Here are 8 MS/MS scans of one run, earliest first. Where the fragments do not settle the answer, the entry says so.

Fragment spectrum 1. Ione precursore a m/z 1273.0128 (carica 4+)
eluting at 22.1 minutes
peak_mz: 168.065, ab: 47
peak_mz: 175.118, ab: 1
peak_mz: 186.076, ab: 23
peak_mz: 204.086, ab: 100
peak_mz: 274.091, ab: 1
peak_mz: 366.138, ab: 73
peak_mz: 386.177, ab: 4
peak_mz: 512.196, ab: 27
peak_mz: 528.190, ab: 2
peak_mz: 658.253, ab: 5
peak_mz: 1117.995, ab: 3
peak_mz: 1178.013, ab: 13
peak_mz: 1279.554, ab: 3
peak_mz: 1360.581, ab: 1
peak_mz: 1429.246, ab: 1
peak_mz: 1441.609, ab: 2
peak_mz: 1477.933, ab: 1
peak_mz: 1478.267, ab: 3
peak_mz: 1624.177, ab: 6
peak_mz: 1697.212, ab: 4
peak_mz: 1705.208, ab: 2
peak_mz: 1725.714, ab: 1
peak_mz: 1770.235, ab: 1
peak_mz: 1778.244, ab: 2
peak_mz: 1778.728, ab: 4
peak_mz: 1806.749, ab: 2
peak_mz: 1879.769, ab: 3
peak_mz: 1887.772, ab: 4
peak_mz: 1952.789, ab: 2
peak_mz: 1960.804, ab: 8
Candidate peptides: no peptide assigned

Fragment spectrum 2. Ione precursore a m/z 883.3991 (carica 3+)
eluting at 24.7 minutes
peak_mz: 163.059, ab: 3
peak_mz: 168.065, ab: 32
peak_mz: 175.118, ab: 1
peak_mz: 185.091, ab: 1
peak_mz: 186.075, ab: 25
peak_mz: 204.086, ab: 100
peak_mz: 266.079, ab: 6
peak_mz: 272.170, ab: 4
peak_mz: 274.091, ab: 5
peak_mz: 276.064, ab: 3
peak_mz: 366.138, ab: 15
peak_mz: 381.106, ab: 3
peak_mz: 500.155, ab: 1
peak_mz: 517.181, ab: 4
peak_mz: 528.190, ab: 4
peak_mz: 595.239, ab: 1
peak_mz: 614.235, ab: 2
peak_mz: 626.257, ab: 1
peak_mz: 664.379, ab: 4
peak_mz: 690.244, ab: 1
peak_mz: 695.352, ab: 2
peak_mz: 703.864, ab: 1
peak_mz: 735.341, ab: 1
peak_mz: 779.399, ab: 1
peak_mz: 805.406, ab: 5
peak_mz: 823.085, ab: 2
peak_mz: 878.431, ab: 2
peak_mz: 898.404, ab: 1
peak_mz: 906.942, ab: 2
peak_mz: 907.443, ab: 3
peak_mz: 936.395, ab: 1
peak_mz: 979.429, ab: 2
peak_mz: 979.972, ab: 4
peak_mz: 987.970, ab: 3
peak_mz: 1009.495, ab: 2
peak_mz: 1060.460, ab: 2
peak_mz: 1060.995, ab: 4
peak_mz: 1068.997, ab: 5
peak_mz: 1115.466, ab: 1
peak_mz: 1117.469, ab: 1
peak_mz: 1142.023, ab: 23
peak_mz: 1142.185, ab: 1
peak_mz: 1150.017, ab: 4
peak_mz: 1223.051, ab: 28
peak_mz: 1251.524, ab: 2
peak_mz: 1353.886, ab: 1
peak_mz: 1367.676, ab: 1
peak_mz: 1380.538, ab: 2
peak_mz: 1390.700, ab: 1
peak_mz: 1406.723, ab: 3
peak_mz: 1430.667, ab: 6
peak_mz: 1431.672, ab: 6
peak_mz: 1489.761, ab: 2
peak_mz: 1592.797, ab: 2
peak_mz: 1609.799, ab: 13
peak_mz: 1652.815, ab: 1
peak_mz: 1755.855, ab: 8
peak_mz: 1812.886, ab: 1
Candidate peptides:
1) GLN[Glycan:HexNAc3Hex3Fuc1]LTEDTYKPR [0.90]
Formula: C109H178N20O55 | Intensity explained: 66% | Bond coverage: 5 of 11
Ion assignments:
peak_mz: 163.059, ab: 3, annotation: ?
peak_mz: 168.065, ab: 32, annotation: ox HexNAc-2H2O
peak_mz: 175.118, ab: 1, annotation: y1
peak_mz: 185.091, ab: 1, annotation: ?
peak_mz: 186.075, ab: 25, annotation: ox HexNAc-H2O
peak_mz: 204.086, ab: 100, annotation: ox HexNAc
peak_mz: 266.079, ab: 6, annotation: ?
peak_mz: 272.170, ab: 4, annotation: y2
peak_mz: 274.091, ab: 5, annotation: ?
peak_mz: 276.064, ab: 3, annotation: ?
peak_mz: 366.138, ab: 15, annotation: ox HexHexNAc
peak_mz: 381.106, ab: 3, annotation: ?
peak_mz: 500.155, ab: 1, annotation: ?
peak_mz: 517.181, ab: 4, annotation: ?
peak_mz: 528.190, ab: 4, annotation: ox Hex2HexNAc
peak_mz: 595.239, ab: 1, annotation: ?
peak_mz: 614.235, ab: 2, annotation: ?
peak_mz: 626.257, ab: 1, annotation: ?
peak_mz: 664.379, ab: 4, annotation: y5
peak_mz: 690.244, ab: 1, annotation: ?
peak_mz: 695.352, ab: 2, annotation: ?
peak_mz: 703.864, ab: 1, annotation: Y0²⁺
peak_mz: 735.341, ab: 1, annotation: ?
peak_mz: 779.399, ab: 1, annotation: y6
peak_mz: 805.406, ab: 5, annotation: Y1²⁺
peak_mz: 823.085, ab: 2, annotation: ?
peak_mz: 878.431, ab: 2, annotation: Y1+Fuc²⁺
peak_mz: 898.404, ab: 1, annotation: ?
peak_mz: 906.942, ab: 2, annotation: Y2²⁺
peak_mz: 907.443, ab: 3, annotation: Y2²⁺ iso1
peak_mz: 936.395, ab: 1, annotation: ?
peak_mz: 979.429, ab: 2, annotation: ?
peak_mz: 979.972, ab: 4, annotation: Y2+Fuc²⁺
peak_mz: 987.970, ab: 3, annotation: Y3²⁺
peak_mz: 1009.495, ab: 2, annotation: y8
peak_mz: 1060.460, ab: 2, annotation: ?
peak_mz: 1060.995, ab: 4, annotation: ?
peak_mz: 1068.997, ab: 5, annotation: Y4²⁺
peak_mz: 1115.466, ab: 1, annotation: ?
peak_mz: 1117.469, ab: 1, annotation: ?
peak_mz: 1142.023, ab: 23, annotation: ?
peak_mz: 1142.185, ab: 1, annotation: ?
peak_mz: 1150.017, ab: 4, annotation: Y5²⁺
peak_mz: 1223.051, ab: 28, annotation: ?
peak_mz: 1251.524, ab: 2, annotation: ?
peak_mz: 1353.886, ab: 1, annotation: ?
peak_mz: 1367.676, ab: 1, annotation: ?
peak_mz: 1380.538, ab: 2, annotation: ?
peak_mz: 1390.700, ab: 1, annotation: ?
peak_mz: 1406.723, ab: 3, annotation: Y0
peak_mz: 1430.667, ab: 6, annotation: ?
peak_mz: 1431.672, ab: 6, annotation: ?
peak_mz: 1489.761, ab: 2, annotation: ?
peak_mz: 1592.797, ab: 2, annotation: ?
peak_mz: 1609.799, ab: 13, annotation: Y1
peak_mz: 1652.815, ab: 1, annotation: ?
peak_mz: 1755.855, ab: 8, annotation: Y1+Fuc
peak_mz: 1812.886, ab: 1, annotation: Y2

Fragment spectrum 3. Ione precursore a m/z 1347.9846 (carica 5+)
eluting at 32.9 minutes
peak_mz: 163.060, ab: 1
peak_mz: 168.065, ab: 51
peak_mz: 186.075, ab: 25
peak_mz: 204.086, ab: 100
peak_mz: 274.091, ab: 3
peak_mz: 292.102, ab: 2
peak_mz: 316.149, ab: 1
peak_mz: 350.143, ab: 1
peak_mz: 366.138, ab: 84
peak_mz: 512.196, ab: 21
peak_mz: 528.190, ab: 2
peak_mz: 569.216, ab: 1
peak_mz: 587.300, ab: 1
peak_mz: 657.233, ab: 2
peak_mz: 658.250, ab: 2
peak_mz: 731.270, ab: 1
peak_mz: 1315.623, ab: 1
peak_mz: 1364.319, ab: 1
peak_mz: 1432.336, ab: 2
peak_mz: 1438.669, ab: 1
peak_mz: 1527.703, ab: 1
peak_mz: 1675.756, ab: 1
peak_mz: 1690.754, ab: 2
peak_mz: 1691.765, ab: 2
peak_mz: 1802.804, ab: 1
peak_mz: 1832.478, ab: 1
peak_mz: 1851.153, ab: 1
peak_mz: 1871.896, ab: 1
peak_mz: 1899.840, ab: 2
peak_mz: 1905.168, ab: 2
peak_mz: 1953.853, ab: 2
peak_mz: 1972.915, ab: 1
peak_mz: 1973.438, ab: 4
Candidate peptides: unknown

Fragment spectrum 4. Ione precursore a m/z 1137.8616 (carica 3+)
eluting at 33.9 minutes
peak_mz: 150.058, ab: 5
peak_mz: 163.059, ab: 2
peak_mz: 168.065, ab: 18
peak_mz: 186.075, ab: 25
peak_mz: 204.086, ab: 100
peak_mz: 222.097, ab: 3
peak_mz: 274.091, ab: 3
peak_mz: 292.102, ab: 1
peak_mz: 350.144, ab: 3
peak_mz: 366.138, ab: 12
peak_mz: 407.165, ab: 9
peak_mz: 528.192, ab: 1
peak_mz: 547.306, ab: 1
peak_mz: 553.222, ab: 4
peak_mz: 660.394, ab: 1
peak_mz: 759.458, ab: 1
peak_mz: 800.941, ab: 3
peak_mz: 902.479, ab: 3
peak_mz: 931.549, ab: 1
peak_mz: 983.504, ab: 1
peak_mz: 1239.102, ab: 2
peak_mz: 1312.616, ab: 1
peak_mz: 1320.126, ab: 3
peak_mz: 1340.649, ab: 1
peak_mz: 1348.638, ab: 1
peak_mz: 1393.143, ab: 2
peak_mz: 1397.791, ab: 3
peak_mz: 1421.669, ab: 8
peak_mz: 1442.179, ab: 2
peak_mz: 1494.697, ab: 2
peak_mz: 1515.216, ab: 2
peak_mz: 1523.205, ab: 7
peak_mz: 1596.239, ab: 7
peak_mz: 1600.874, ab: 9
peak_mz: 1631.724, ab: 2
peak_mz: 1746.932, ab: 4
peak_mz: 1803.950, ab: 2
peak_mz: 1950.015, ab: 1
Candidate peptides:
1) VPGNVTAVLGETLK plus an N-glycan near 2013 Da; its composition is open, taking the precursor as the M+1 isotope peak [0.90]
Ion assignments:
peak_mz: 150.058, ab: 5, annotation: ?
peak_mz: 163.059, ab: 2, annotation: ?
peak_mz: 168.065, ab: 18, annotation: ox HexNAc-2H2O
peak_mz: 186.075, ab: 25, annotation: ox HexNAc-H2O
peak_mz: 204.086, ab: 100, annotation: ox HexNAc
peak_mz: 222.097, ab: 3, annotation: ?
peak_mz: 274.091, ab: 3, annotation: ?
peak_mz: 292.102, ab: 1, annotation: ?
peak_mz: 350.144, ab: 3, annotation: ?
peak_mz: 366.138, ab: 12, annotation: ox HexHexNAc
peak_mz: 407.165, ab: 9, annotation: ?
peak_mz: 528.192, ab: 1, annotation: ox Hex2HexNAc
peak_mz: 547.306, ab: 1, annotation: y5
peak_mz: 553.222, ab: 4, annotation: ?
peak_mz: 660.394, ab: 1, annotation: y6
peak_mz: 759.458, ab: 1, annotation: y7
peak_mz: 800.941, ab: 3, annotation: Y1²⁺
peak_mz: 902.479, ab: 3, annotation: Y2²⁺
peak_mz: 931.549, ab: 1, annotation: y9
peak_mz: 983.504, ab: 1, annotation: Y3²⁺
peak_mz: 1239.102, ab: 2, annotation: ?
peak_mz: 1312.616, ab: 1, annotation: ?
peak_mz: 1320.126, ab: 3, annotation: ?
peak_mz: 1340.649, ab: 1, annotation: ?
peak_mz: 1348.638, ab: 1, annotation: ?
peak_mz: 1393.143, ab: 2, annotation: ?
peak_mz: 1397.791, ab: 3, annotation: Y0
peak_mz: 1421.669, ab: 8, annotation: ?
peak_mz: 1442.179, ab: 2, annotation: ?
peak_mz: 1494.697, ab: 2, annotation: ?
peak_mz: 1515.216, ab: 2, annotation: ?
peak_mz: 1523.205, ab: 7, annotation: ?
peak_mz: 1596.239, ab: 7, annotation: ?
peak_mz: 1600.874, ab: 9, annotation: Y1
peak_mz: 1631.724, ab: 2, annotation: ?
peak_mz: 1746.932, ab: 4, annotation: Y1+Fuc
peak_mz: 1803.950, ab: 2, annotation: Y2
peak_mz: 1950.015, ab: 1, annotation: Y2+Fuc

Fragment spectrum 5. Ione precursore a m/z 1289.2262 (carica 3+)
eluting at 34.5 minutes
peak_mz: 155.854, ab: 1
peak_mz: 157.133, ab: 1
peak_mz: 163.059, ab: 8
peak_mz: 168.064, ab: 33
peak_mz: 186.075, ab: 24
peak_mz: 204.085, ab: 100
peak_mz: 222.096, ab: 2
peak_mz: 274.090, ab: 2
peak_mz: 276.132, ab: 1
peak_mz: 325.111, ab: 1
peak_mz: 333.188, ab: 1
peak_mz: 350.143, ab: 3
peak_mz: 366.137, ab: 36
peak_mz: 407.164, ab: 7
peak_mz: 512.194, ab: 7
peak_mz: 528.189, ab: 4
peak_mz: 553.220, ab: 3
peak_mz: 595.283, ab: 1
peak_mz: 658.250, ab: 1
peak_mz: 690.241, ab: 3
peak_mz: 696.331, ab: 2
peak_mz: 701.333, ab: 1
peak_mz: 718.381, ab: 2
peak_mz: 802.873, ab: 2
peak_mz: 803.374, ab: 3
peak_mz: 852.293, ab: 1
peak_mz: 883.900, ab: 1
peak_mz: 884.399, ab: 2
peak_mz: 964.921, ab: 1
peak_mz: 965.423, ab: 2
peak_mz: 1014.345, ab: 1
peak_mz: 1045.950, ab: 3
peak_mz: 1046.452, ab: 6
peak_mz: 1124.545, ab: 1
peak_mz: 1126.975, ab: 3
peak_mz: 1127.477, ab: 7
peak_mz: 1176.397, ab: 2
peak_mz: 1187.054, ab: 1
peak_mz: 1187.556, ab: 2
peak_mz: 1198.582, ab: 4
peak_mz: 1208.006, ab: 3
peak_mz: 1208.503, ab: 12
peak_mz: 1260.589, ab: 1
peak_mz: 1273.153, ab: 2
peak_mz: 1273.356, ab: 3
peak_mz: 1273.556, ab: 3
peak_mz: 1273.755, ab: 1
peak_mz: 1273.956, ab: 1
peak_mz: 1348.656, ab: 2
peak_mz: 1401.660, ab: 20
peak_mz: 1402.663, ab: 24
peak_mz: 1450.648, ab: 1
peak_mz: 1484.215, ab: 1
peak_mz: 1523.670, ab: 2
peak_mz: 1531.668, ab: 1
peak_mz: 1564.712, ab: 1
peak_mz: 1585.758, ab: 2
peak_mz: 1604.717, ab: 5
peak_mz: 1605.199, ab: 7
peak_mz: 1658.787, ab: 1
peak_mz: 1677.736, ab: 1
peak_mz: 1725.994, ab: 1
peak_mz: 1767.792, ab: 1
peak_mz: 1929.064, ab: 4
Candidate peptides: unassigned

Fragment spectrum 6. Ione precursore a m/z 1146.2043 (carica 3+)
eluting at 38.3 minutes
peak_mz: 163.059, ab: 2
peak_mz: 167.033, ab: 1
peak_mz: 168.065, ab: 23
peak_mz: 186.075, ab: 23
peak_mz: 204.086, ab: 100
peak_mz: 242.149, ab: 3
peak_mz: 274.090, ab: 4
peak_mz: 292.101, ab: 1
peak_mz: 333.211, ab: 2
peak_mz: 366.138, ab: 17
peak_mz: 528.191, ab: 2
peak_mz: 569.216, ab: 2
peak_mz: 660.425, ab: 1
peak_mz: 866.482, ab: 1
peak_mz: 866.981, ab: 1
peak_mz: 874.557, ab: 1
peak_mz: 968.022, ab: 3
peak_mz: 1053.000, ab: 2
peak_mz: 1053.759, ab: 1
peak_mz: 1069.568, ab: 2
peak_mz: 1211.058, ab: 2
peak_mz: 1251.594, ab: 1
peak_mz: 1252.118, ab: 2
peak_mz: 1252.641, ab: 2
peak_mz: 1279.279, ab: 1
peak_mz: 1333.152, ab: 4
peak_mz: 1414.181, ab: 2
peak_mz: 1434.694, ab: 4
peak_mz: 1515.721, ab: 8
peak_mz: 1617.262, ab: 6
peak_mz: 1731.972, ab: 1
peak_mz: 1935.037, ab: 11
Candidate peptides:
1) LQLSNGNMTLTLLSVK carrying about 1705 Da of N-glycan of unsettled composition [0.90]
Ion assignments:
peak_mz: 163.059, ab: 2, annotation: ?
peak_mz: 167.033, ab: 1, annotation: ?
peak_mz: 168.065, ab: 23, annotation: ox HexNAc-2H2O
peak_mz: 186.075, ab: 23, annotation: ox HexNAc-H2O
peak_mz: 204.086, ab: 100, annotation: ox HexNAc
peak_mz: 242.149, ab: 3, annotation: b2
peak_mz: 274.090, ab: 4, annotation: ?
peak_mz: 292.101, ab: 1, annotation: ?
peak_mz: 333.211, ab: 2, annotation: y3
peak_mz: 366.138, ab: 17, annotation: ox HexHexNAc
peak_mz: 528.191, ab: 2, annotation: ox Hex2HexNAc
peak_mz: 569.216, ab: 2, annotation: ?
peak_mz: 660.425, ab: 1, annotation: y6
peak_mz: 866.482, ab: 1, annotation: Y0²⁺
peak_mz: 866.981, ab: 1, annotation: Y0²⁺ iso1
peak_mz: 874.557, ab: 1, annotation: y8
peak_mz: 968.022, ab: 3, annotation: Y1²⁺
peak_mz: 1053.000, ab: 2, annotation: ?
peak_mz: 1053.759, ab: 1, annotation: ?
peak_mz: 1069.568, ab: 2, annotation: Y2²⁺
peak_mz: 1211.058, ab: 2, annotation: ?
peak_mz: 1251.594, ab: 1, annotation: ?
peak_mz: 1252.118, ab: 2, annotation: ?
peak_mz: 1252.641, ab: 2, annotation: ?
peak_mz: 1279.279, ab: 1, annotation: ?
peak_mz: 1333.152, ab: 4, annotation: ?
peak_mz: 1414.181, ab: 2, annotation: ?
peak_mz: 1434.694, ab: 4, annotation: ?
peak_mz: 1515.721, ab: 8, annotation: ?
peak_mz: 1617.262, ab: 6, annotation: ?
peak_mz: 1731.972, ab: 1, annotation: Y0
peak_mz: 1935.037, ab: 11, annotation: Y1

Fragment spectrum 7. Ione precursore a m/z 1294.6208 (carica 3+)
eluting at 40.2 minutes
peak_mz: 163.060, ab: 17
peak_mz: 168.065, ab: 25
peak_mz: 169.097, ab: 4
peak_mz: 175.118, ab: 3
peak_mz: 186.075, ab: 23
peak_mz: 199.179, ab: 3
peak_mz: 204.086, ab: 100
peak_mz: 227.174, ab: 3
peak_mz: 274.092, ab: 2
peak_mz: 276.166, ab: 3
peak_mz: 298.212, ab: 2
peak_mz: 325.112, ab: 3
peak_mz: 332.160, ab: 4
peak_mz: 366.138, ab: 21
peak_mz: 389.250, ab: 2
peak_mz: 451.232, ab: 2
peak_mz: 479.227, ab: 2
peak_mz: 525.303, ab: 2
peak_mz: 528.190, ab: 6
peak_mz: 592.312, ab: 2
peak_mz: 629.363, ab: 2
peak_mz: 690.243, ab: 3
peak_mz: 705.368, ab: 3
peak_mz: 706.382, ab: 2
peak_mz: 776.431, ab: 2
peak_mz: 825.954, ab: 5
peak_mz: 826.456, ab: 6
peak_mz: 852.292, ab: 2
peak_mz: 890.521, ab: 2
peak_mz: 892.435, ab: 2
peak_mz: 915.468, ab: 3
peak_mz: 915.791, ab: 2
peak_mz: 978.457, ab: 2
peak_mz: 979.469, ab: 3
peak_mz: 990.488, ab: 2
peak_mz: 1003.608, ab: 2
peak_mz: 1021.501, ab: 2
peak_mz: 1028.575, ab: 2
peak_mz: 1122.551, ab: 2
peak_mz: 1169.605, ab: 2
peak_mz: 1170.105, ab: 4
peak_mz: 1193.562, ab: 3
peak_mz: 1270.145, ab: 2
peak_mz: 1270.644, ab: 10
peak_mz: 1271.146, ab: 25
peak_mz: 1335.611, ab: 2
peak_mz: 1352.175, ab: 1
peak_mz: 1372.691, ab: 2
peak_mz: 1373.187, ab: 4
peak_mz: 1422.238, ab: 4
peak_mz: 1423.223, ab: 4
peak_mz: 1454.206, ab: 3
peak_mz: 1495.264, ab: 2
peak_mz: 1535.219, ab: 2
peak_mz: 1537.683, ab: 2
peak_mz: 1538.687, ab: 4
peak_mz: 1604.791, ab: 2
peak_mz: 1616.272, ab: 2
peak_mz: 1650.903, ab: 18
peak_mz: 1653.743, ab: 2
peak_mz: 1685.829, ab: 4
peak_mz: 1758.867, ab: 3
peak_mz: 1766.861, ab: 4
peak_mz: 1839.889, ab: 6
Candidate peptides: no confident match

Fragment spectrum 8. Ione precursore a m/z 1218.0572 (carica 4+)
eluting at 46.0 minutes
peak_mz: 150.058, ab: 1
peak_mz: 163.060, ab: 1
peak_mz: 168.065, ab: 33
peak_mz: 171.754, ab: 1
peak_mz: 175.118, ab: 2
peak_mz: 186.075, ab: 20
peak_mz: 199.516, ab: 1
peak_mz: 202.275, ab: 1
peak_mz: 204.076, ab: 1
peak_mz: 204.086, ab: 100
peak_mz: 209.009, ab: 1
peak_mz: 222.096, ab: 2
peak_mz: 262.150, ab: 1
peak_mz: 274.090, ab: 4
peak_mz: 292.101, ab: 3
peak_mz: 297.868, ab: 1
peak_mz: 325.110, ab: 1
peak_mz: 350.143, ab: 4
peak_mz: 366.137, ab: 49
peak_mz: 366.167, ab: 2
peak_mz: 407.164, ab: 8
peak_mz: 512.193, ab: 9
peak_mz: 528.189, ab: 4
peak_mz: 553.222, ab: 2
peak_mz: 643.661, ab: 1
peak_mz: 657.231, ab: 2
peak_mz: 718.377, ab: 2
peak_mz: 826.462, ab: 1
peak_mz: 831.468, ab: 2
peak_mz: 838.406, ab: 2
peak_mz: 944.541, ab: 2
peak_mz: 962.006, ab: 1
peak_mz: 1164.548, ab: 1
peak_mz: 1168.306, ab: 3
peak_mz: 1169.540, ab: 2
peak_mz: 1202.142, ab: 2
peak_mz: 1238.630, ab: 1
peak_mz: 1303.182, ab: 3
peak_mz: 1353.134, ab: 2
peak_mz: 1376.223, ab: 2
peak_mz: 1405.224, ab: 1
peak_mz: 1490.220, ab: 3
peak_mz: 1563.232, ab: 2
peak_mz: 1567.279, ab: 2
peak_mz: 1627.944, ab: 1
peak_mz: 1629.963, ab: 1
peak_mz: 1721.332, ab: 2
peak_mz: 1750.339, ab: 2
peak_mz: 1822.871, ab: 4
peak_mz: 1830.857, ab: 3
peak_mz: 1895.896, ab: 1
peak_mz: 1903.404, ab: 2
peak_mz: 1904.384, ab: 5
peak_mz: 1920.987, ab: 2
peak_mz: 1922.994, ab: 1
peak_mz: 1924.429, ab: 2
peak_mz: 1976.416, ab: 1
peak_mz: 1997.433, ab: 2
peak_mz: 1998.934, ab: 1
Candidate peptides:
1) LSLLEEPGN[Glycan:HexNAc6Hex5Fuc1NeuAc1]GTFTVILNQLTSR picked at isotope +1 [0.90]
Formula: C201H331N35O102 | Intensity explained: 74% | Bond coverage: 5 of 21
Ion assignments:
peak_mz: 150.058, ab: 1, annotation: ?
peak_mz: 163.060, ab: 1, annotation: ?
peak_mz: 168.065, ab: 33, annotation: ox HexNAc-2H2O
peak_mz: 171.754, ab: 1, annotation: ?
peak_mz: 175.118, ab: 2, annotation: y1
peak_mz: 186.075, ab: 20, annotation: ox HexNAc-H2O
peak_mz: 199.516, ab: 1, annotation: ?
peak_mz: 202.275, ab: 1, annotation: ?
peak_mz: 204.076, ab: 1, annotation: ?
peak_mz: 204.086, ab: 100, annotation: ox HexNAc
peak_mz: 209.009, ab: 1, annotation: ?
peak_mz: 222.096, ab: 2, annotation: ?
peak_mz: 262.150, ab: 1, annotation: y2
peak_mz: 274.090, ab: 4, annotation: ox NeuAc-H2O
peak_mz: 292.101, ab: 3, annotation: ox NeuAc
peak_mz: 297.868, ab: 1, annotation: ?
peak_mz: 325.110, ab: 1, annotation: ?
peak_mz: 350.143, ab: 4, annotation: ?
peak_mz: 366.137, ab: 49, annotation: ox HexHexNAc
peak_mz: 366.167, ab: 2, annotation: ?
peak_mz: 407.164, ab: 8, annotation: ?
peak_mz: 512.193, ab: 9, annotation: ox HexHexNAcFuc
peak_mz: 528.189, ab: 4, annotation: ox Hex2HexNAc
peak_mz: 553.222, ab: 2, annotation: ?
peak_mz: 643.661, ab: 1, annotation: ?
peak_mz: 657.231, ab: 2, annotation: ox HexHexNAcNeuAc
peak_mz: 718.377, ab: 2, annotation: y6
peak_mz: 826.462, ab: 1, annotation: ?
peak_mz: 831.468, ab: 2, annotation: y7
peak_mz: 838.406, ab: 2, annotation: ?
peak_mz: 944.541, ab: 2, annotation: y8
peak_mz: 962.006, ab: 1, annotation: ?
peak_mz: 1164.548, ab: 1, annotation: ?
peak_mz: 1168.306, ab: 3, annotation: ?
peak_mz: 1169.540, ab: 2, annotation: ?
peak_mz: 1202.142, ab: 2, annotation: ?
peak_mz: 1238.630, ab: 1, annotation: ?
peak_mz: 1303.182, ab: 3, annotation: Y1²⁺
peak_mz: 1353.134, ab: 2, annotation: ?
peak_mz: 1376.223, ab: 2, annotation: Y1+Fuc²⁺
peak_mz: 1405.224, ab: 1, annotation: ?
peak_mz: 1490.220, ab: 3, annotation: ?
peak_mz: 1563.232, ab: 2, annotation: ?
peak_mz: 1567.279, ab: 2, annotation: ?
peak_mz: 1627.944, ab: 1, annotation: ?
peak_mz: 1629.963, ab: 1, annotation: ?
peak_mz: 1721.332, ab: 2, annotation: ?
peak_mz: 1750.339, ab: 2, annotation: ?
peak_mz: 1822.871, ab: 4, annotation: ?
peak_mz: 1830.857, ab: 3, annotation: ?
peak_mz: 1895.896, ab: 1, annotation: ?
peak_mz: 1903.404, ab: 2, annotation: ?
peak_mz: 1904.384, ab: 5, annotation: ?
peak_mz: 1920.987, ab: 2, annotation: ?
peak_mz: 1922.994, ab: 1, annotation: ?
peak_mz: 1924.429, ab: 2, annotation: ?
peak_mz: 1976.416, ab: 1, annotation: ?
peak_mz: 1997.433, ab: 2, annotation: ?
peak_mz: 1998.934, ab: 1, annotation: ?

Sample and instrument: The enzyme used for digestion was trypsin. Peptides were fragmented with HCD.